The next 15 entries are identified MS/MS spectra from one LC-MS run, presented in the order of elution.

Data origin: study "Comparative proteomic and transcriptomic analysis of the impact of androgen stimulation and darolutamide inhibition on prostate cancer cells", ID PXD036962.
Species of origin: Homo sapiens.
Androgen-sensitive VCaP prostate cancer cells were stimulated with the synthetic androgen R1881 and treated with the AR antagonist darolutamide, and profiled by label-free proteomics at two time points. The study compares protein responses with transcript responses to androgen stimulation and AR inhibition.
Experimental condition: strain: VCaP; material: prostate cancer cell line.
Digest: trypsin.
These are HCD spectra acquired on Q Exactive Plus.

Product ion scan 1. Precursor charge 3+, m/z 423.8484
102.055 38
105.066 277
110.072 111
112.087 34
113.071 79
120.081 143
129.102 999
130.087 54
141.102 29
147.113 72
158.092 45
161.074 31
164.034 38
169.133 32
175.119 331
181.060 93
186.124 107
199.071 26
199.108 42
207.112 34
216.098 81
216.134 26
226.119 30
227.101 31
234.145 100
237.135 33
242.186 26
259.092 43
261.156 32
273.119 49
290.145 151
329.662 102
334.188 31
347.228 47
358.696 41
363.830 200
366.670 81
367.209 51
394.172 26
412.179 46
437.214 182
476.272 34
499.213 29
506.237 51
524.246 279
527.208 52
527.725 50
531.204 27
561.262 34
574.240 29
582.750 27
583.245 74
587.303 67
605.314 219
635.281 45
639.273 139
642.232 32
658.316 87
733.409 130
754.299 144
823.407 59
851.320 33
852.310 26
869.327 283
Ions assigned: 175.119 = y1+; 869.327 = y7+; 524.246 = y4+; 437.214 = y3+; 290.145 = y2+; 754.299 = y6+; 120.081 = immonium F; 639.273 = y5+; 216.098 = b2+; 583.245 = y10-NH3++; 506.237 = y4-H2O+; 527.725 = y9++; 273.119 = b3+; 158.092 = y1-NH3+; 112.087 = immonium R-NH3; 851.320 = y7-H2O+; 499.213 = y8++; 582.750 = y10-H2O++; 199.071 = b2-NH3+
Assignment: SQGKDDDSFDR [confident]
Formula: C50H76N16O23
Matched intensity: 36%

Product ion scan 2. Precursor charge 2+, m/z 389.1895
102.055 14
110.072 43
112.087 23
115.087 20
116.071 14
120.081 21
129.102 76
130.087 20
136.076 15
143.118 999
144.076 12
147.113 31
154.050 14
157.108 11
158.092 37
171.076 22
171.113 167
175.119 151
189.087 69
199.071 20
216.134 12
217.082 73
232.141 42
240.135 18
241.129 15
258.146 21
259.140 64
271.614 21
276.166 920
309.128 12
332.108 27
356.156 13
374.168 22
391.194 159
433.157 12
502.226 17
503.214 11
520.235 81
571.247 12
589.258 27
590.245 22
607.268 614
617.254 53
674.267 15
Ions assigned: 143.118 = a2+; 276.166 = y2+; 607.268 = y5+; 171.113 = b2+; 391.194 = y3+; 175.119 = y1+; 520.235 = y4+; 217.082 = internal SE; 189.087 = internal SE-CO; 259.140 = y2-NH3+; 158.092 = y1-NH3+; 589.258 = y5-H2O+; 332.108 = internal SED; 112.087 = immonium R-NH3; 590.245 = y5-NH3+; 374.168 = y3-NH3+; 258.146 = b3+; 199.071 = internal SE-H2O; 240.135 = b3-H2O+; 502.226 = y4-H2O+; 102.055 = immonium E; 433.157 = internal SEDT; 157.108 = y1-H2O+; 503.214 = y4-NH3+
Assignment: GLSEDTR [confident]
Formula: C30H52N10O14
Matched intensity: 88%

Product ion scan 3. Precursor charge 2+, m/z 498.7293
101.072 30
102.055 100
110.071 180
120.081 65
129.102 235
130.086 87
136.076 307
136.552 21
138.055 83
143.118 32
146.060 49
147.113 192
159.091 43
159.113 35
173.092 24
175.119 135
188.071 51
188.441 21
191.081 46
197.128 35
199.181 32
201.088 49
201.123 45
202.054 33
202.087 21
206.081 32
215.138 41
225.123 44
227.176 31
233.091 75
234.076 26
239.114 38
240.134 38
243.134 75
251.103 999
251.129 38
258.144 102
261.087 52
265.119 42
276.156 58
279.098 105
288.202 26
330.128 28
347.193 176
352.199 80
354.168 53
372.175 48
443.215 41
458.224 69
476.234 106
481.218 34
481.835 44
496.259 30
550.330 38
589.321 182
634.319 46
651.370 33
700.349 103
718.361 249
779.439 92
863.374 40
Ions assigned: 251.103 = a2+; 136.076 = immonium Y; 718.361 = y6+; 129.102 = y1-H2O+; 147.113 = y1+; 589.321 = y5+; 347.193 = y3+; 476.234 = y4+; 279.098 = b2+; 700.349 = y6-H2O+; 258.144 = y2-H2O+; 102.055 = immonium E; 130.086 = y1-NH3+; 243.134 = internal EL; 458.224 = y4-H2O+; 276.156 = y2+; 354.168 = internal ELE-H2O; 261.087 = b2-H2O+; 201.088 = internal EA; 372.175 = internal ELE; 225.123 = internal EL-H2O; 215.138 = internal EL-CO; 443.215 = internal ELEA; 330.128 = internal EAE; 173.092 = internal EA-CO
Assignment: DYELEAEK [confident]
Formula: C43H65N9O18
Matched intensity: 67%

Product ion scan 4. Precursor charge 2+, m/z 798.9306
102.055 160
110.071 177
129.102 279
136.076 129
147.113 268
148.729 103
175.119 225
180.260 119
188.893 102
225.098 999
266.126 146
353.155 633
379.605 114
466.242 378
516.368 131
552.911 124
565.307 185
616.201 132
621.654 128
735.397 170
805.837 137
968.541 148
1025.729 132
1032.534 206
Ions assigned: 225.098 = b2+; 353.155 = b3+; 466.242 = b4+; 129.102 = y1-H2O+; 147.113 = y1+; 1032.534 = y9+; 565.307 = b5+; 110.071 = immonium H; 266.126 = internal HQ
Assignment: SHQLVVQLM[+15.9949]QQAAK [fairly confident]
Formula: C68H117N21O21S
Matched intensity: 61%

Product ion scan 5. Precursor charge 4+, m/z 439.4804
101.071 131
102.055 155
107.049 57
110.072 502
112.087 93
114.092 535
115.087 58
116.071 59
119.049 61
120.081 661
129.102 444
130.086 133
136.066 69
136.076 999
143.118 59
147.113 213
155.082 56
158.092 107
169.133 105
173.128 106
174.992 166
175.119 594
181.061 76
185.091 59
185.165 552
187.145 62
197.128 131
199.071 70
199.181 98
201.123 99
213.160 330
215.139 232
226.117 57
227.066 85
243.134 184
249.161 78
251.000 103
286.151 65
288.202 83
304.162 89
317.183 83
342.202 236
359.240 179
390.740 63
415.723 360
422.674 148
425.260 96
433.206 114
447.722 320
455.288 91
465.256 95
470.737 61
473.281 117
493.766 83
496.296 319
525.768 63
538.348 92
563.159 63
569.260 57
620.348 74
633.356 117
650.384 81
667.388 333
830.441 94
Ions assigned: 136.076 = immonium Y; 175.119 = y1+; 185.165 = a2+; 110.072 = immonium H; 415.723 = y8-CH4SO++; 213.160 = b2+; 447.722 = y8++; 496.296 = y4+; 342.202 = b3+; 215.139 = internal LE-CO; 243.134 = internal LE; 359.240 = y3+; 102.055 = immonium E; 633.356 = y5+; 158.092 = y1-NH3+; 830.441 = y8-CH4SO+; 112.087 = immonium R-NH3; 455.288 = b4+; 317.183 = y5++; 288.202 = y2+; 493.766 = y10-CH4SO++; 525.768 = y10++
Assignment: VLELYSGVGGM[+15.9949]HHALR [confident]
Formula: C77H123N23O22S
Matched intensity: 52%

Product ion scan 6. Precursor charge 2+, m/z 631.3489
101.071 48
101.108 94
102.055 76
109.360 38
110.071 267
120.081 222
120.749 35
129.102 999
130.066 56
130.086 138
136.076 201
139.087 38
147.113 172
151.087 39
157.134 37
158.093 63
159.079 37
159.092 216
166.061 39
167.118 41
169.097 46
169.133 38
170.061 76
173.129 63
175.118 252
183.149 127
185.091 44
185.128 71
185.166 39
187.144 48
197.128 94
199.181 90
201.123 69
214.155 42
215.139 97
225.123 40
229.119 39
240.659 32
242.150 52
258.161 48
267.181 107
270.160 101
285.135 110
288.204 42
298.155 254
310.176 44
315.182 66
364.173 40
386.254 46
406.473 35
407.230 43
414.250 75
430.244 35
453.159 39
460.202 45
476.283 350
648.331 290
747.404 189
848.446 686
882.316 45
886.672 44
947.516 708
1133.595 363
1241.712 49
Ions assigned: 947.516 = y9+; 848.446 = y8+; 1133.595 = y10+; 476.283 = y4+; 648.331 = y6+; 298.155 = b2-NH3+; 175.118 = y1+; 159.092 = immonium W; 747.404 = y7+; 101.108 = a1+; 414.250 = b3+; 201.123 = internal VT; 315.182 = b2+; 173.129 = internal VT-CO; 158.093 = y1-NH3+; 386.254 = a3+; 288.204 = y2+
Assignment: KWVTVGDTSLR [confident]
Formula: C56H92N16O17
Matched intensity: 47%

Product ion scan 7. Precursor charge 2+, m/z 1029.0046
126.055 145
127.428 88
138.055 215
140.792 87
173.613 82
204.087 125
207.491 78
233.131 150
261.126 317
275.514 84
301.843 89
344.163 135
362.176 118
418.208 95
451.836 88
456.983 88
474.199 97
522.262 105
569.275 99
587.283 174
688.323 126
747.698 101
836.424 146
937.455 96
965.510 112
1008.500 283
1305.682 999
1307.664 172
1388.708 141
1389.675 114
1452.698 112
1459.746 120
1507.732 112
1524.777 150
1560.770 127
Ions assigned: 1305.682 = y12+; 261.126 = b2+; 1008.500 = y9+; 587.283 = b6-H2O+; 233.131 = a2+; 836.424 = y7+; 1388.708 = y13-CH4SO+; 344.163 = b3-H2O+; 1459.746 = y14-CH4SO+; 362.176 = b3+; 1389.675 = b14-H2O+; 1452.698 = y13+; 522.262 = y4+; 937.455 = y8+; 418.208 = y3-NH3+
Assignment: M[+15.9949]LTATAM[+15.9949]PTVATSVQSPYR [fairly confident]
Formula: C87H145N23O30S2
Matched intensity: 58%

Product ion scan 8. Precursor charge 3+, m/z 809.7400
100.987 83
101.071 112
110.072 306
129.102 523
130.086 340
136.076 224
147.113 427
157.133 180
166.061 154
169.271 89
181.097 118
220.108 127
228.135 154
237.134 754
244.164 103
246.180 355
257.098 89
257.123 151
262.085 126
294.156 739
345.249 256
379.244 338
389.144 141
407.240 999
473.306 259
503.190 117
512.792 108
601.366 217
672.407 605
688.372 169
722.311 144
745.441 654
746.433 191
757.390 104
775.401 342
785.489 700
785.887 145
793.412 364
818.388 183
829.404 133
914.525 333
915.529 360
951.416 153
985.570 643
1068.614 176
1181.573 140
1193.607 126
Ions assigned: 407.240 = b4+; 237.134 = b2+; 294.156 = b3+; 785.489 = y7+; 985.570 = y9+; 672.407 = y6+; 129.102 = y1-H2O+; 147.113 = y1+; 793.412 = b8+; 915.529 = y8+ isotope; 246.180 = y2+; 775.401 = b8-H2O+; 130.086 = y1-NH3+; 379.244 = a4+; 914.525 = y8+; 110.072 = immonium H; 473.306 = y4+; 345.249 = y3+; 601.366 = y5+; 688.372 = b7-H2O+; 228.135 = internal QV; 257.123 = internal QQ; 1181.573 = b12+; 262.085 = internal M[+15.9949]N; 503.190 = internal PSGM[+15.9949]N; 101.071 = immonium Q
Assignment: VHGLPTTSPSGM[+15.9949]NM[+15.9949]AELAQQVVK [confident]
Formula: C102H171N29O35S2
Matched intensity: 74%

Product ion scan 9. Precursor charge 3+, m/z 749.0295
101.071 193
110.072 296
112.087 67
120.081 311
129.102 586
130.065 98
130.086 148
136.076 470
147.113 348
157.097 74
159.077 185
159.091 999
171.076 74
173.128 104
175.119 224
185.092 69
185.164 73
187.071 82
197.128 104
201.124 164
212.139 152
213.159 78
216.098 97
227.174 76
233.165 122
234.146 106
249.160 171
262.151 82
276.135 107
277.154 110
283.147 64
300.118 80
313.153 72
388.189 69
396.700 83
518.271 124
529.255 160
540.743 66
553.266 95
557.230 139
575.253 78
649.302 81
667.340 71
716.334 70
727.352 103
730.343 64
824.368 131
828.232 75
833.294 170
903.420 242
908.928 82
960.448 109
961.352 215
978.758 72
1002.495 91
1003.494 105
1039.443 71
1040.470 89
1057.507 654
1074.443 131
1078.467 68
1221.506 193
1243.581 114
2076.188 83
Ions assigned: 159.091 = immonium W; 1057.507 = y9+; 129.102 = y1-H2O+; 147.113 = y1+; 120.081 = immonium F; 110.072 = immonium H; 903.420 = b8+; 101.071 = immonium Q; 201.124 = internal LS; 529.255 = y9++; 212.139 = b2-CH4SO+; 130.086 = y1-NH3+; 557.230 = b5-H2O+; 518.271 = y4+; 1243.581 = y10+; 960.448 = y8+; 276.135 = b2+; 234.146 = y2+; 1003.494 = b9+ isotope; 173.128 = internal LS-CO; 727.352 = y12-NH3++; 216.098 = internal SQ; 1002.495 = b9+; 1040.470 = y9-NH3+; 300.118 = internal PSD; 575.253 = b5+; 157.097 = internal PS-CO; 388.189 = b7++; 185.092 = internal PS
Assignment: M[+15.9949]KPSDLSQVWPEANQHFSK [confident]
Formula: C99H149N27O31S
Matched intensity: 60%

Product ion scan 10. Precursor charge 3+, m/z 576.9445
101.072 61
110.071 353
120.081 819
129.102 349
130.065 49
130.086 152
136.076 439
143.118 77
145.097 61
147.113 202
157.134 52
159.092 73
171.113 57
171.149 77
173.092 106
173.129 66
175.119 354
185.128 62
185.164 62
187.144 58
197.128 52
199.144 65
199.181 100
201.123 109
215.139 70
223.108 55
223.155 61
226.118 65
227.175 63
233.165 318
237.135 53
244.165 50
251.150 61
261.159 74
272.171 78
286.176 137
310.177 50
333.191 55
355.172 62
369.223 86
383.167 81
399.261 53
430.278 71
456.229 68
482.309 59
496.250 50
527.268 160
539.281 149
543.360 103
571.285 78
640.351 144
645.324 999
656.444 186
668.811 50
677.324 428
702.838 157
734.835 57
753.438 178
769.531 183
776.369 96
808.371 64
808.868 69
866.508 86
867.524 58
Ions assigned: 645.324 = y10-CH4SO++; 120.081 = immonium F; 136.076 = immonium Y; 677.324 = y10++; 175.119 = y1+; 233.165 = a2+; 702.838 = y11-CH4SO++; 539.281 = y8-CH4SO++; 776.369 = y12-CH4SO++; 571.285 = y8++; 261.159 = b2+; 808.868 = y12++ isotope; 808.371 = y12++; 101.072 = immonium Q; 734.835 = y11++; 668.811 = y10-NH3++
Assignment: IFDPDRYQM[+15.9949]VIC[+57.0215]R [fairly confident]
Formula: C75H117N21O22S2
Matched intensity: 48%

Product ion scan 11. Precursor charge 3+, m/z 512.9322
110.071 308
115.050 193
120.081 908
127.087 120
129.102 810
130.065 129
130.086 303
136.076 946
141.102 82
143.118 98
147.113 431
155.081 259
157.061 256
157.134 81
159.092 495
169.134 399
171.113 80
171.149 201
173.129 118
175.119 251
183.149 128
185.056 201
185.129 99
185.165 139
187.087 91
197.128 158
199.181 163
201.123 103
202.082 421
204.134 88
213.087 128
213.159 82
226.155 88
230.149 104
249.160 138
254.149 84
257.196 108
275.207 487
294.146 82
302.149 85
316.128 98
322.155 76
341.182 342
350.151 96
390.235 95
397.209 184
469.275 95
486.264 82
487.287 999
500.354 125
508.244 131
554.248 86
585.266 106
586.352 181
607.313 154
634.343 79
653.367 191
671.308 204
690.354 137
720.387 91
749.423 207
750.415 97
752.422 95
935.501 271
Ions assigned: 487.287 = y4+; 136.076 = immonium Y; 120.081 = immonium F; 129.102 = y1-H2O+; 159.092 = immonium W; 275.207 = y2+; 147.113 = y1+; 202.082 = b2+; 169.134 = internal PV-CO; 341.182 = internal PDK; 130.086 = y1-NH3+; 935.501 = y7+; 155.081 = internal GP; 749.423 = y6+; 185.056 = b2-NH3+; 586.352 = y5+; 197.128 = internal PV; 213.087 = internal PD; 127.087 = internal GP-CO; 257.196 = y2-H2O+; 585.266 = b6-NH3+; 350.151 = internal WY; 469.275 = y4-H2O+; 390.235 = y3+; 302.149 = internal FGP; 254.149 = internal GPV; 322.155 = internal WY-CO
Assignment: SNFGPVWYVPDKK [confident]
Formula: C74H105N17O19
Matched intensity: 64%

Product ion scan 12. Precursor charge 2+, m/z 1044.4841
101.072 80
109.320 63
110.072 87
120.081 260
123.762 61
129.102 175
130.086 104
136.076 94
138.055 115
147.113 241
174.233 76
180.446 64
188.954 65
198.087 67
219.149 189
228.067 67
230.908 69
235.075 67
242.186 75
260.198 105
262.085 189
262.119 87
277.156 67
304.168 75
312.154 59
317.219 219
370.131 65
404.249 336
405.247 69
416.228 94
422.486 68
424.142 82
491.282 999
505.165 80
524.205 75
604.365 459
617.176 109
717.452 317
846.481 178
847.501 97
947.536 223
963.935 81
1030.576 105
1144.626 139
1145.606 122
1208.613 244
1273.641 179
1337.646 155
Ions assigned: 491.282 = y5+; 604.365 = y6+; 404.249 = y4+; 717.452 = y7+; 120.081 = immonium F; 1208.613 = y11+; 147.113 = y1+; 947.536 = y9+; 317.219 = y3+; 219.149 = a2+; 262.085 = internal M[+15.9949]N; 846.481 = y8+; 129.102 = y1-H2O+; 1337.646 = y12+; 1144.626 = y11-CH4SO+; 1030.576 = y10-CH4SO+; 260.198 = y2+; 130.086 = y1-NH3+; 262.119 = internal FGG; 304.168 = b3+; 242.186 = y2-H2O+
Assignment: VFGGM[+15.9949]NEENM[+15.9949]TELLSSGLK [confident]
Formula: C87H142N22O33S2
Matched intensity: 69%

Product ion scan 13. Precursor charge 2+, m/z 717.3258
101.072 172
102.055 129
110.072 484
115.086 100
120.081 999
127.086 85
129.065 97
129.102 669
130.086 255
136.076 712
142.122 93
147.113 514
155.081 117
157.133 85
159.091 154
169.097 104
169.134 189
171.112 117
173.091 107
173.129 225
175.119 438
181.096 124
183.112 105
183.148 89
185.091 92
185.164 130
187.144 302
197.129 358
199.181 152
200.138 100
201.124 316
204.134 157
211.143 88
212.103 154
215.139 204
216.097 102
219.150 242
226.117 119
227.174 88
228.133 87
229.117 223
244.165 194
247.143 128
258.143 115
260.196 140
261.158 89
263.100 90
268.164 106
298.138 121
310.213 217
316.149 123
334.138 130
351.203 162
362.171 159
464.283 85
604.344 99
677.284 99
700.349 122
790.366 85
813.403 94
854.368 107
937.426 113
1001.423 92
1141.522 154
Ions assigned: 120.081 = immonium F; 129.102 = y1-H2O+; 147.113 = y1+; 130.086 = y1-NH3+; 219.150 = a2+; 362.171 = b3+; 334.138 = internal FDA; 247.143 = b2+; 316.149 = y3-NH3+; 937.426 = b8-NH3+; 854.368 = y7+; 677.284 = y6-CH4SO+; 1001.423 = y8+; 790.366 = b7-NH3+
Assignment: VFDAFLNM[+15.9949]M[+15.9949]ADK [fairly confident]
Formula: C63H96N14O20S2
Matched intensity: 31%

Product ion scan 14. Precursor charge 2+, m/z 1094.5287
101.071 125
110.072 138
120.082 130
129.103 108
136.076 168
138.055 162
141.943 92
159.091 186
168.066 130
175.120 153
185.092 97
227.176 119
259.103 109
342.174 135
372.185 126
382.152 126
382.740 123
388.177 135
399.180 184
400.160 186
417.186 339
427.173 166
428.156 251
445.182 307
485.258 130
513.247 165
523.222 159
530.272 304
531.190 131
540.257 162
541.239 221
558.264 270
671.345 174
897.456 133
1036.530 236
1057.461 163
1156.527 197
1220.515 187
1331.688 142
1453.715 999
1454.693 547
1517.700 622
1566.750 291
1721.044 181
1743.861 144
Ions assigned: 1517.700 = y13+; 417.186 = a4+; 445.182 = b4+; 530.272 = a5+; 558.264 = b5+; 428.156 = b4-NH3+; 541.239 = b5-NH3+; 1156.527 = y10-CH4SO+; 1220.515 = y10+; 159.091 = immonium W; 671.345 = b6+; 136.076 = immonium Y; 427.173 = b4-H2O+; 1057.461 = y9+; 540.257 = b5-H2O+; 175.120 = y1+; 1743.861 = y15+; 101.071 = immonium Q; 259.103 = b3+
Assignment: SNGWILPTVYQGM[+15.9949]YNATTR [fairly confident]
Formula: C97H146N26O30S
Matched intensity: 45%

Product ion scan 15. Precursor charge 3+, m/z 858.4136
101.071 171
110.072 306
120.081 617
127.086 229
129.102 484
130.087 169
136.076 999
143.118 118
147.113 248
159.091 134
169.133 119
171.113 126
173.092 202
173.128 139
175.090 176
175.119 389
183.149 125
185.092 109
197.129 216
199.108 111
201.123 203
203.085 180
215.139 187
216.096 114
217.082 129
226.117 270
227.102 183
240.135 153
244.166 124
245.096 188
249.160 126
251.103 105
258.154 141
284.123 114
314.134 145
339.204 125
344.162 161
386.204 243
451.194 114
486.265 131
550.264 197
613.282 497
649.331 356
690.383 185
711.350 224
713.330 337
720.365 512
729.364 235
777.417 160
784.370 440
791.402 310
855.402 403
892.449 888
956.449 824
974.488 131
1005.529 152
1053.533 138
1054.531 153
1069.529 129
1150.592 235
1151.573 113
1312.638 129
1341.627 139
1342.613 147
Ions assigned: 136.076 = immonium Y; 892.449 = y8-CH4SO+; 956.449 = y8+; 720.365 = y6-CH4SO+; 613.282 = internal PESLAD; 784.370 = y6+; 855.402 = y7+; 175.119 = y1+; 649.331 = y5-CH4SO+; 713.330 = y5+; 791.402 = y7-CH4SO+; 386.204 = b3+; 729.364 = b6+; 711.350 = b6-H2O+; 550.264 = y4+; 101.071 = immonium Q; 344.162 = internal PM[+15.9949]V; 240.135 = b2-H2O+; 1005.529 = y9-CH4SO+; 314.134 = internal PES; 258.154 = y2-CH4SO+; 1341.627 = b12+; 486.265 = y4-CH4SO+; 1069.529 = y9+; 451.194 = y3+; 185.092 = b3-NH3++
Assignment: EKQPM[+15.9949]VPESLADYITAAYVEM[+15.9949]R [confident]
Formula: C112H177N27O38S2
Matched intensity: 55%